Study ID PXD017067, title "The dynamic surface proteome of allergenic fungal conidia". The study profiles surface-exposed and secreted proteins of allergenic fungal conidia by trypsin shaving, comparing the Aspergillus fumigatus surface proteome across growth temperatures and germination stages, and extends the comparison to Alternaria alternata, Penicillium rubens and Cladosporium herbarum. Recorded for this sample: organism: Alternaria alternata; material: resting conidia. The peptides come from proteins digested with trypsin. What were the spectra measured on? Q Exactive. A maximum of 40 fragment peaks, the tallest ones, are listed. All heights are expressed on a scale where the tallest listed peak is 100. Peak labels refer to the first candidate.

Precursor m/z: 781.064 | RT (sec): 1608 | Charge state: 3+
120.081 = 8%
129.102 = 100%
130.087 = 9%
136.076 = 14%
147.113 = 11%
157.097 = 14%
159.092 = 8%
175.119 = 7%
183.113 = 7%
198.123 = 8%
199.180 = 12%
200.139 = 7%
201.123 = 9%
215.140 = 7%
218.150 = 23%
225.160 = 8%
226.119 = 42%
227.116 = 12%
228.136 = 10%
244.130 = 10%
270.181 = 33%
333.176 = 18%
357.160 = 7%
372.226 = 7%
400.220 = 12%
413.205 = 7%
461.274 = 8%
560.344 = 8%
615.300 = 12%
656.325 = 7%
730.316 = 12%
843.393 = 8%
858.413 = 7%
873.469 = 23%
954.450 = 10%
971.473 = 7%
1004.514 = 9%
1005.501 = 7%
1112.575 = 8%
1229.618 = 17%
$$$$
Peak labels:
- y1 +K, 147.113
- y2 +A, 218.150
- y3 +D, 333.176
- y4 +K, 461.274
- y5 +V, 560.344
- y8 +PSE, 873.469
- y9 +M, 1004.514
- y11 +PQ, 1229.618
- y15(2+), 858.413
- b2 +GV, 157.097
- b3 +I, 270.181
- b10, 1112.575
- y1-NH3, 130.087
- y2-H2O, 200.139
- y2-NH3, 201.123
- a2, 129.102
- internal-PQ-CO, 198.123
- internal-PQ, 226.119
- internal-DK, 244.130
- internal-PQM, 357.160
- internal-PSEV, 413.205
- internal-PSEVKD, 656.325
- imm. F, 120.081
Rank 1: GVIIDKDFSHPQMPSEVKDAK
Confidence: 0.99
Mods: none; Calculated mass: 2340.1784 Da; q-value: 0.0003; Measured neutral mass: 2340.170 Da